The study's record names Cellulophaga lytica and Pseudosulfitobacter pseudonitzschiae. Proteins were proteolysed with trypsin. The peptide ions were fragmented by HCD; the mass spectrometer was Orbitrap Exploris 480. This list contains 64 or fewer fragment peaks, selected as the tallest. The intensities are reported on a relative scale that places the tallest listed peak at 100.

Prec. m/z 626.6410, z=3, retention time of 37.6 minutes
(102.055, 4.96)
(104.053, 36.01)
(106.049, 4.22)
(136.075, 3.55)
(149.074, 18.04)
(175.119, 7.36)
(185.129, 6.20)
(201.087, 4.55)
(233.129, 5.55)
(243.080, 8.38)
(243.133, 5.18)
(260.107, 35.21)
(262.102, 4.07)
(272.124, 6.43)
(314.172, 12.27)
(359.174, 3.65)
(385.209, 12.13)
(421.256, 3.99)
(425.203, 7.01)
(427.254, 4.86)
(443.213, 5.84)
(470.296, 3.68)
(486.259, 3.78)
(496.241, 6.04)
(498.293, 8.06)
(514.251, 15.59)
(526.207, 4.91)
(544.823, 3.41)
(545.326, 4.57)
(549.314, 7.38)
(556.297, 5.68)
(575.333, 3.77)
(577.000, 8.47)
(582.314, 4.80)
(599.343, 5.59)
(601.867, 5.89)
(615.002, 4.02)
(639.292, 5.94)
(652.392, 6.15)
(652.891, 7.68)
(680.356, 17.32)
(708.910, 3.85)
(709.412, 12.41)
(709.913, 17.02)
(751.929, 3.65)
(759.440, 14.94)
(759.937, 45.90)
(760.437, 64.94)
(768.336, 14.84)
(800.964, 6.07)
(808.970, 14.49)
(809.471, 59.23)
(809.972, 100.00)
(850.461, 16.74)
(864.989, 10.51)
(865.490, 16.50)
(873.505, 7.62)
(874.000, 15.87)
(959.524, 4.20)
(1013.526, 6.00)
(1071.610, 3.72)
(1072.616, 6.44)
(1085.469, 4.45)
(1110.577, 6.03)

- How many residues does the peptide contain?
  Number of residues: 15.

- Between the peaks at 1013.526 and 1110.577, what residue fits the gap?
  That is a gap of 97.051, so it matches proline (P) (residue mass 97.053).

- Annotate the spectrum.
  [(104.053, "imm(M)"), (680.356, "y5+"), (850.461, "y7+"), (768.336, "b6+"), (549.314, "y4+"), (175.119, "y1+"), (1110.577, "y9+"), (1013.526, "y8+"), (639.292, "b5+"), (102.055, "imm(E)"), (526.207, "b4+"), (1085.469, "b9+"), (421.256, "y3+"), (136.075, "imm(Y)")]

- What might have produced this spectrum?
  MHEQLEPYGIMQFVR
P(correct): 0.99

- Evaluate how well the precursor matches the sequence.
  The mass error is +2.5 ppm, as the calculated m/z is 626.6394.

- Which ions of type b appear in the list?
  b4, b5, b6 and b9.

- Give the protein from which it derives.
  Acetolactate synthase small subunit (Celly_2748, F0RAY8, Cellulophaga lytica), residues 138 to 152.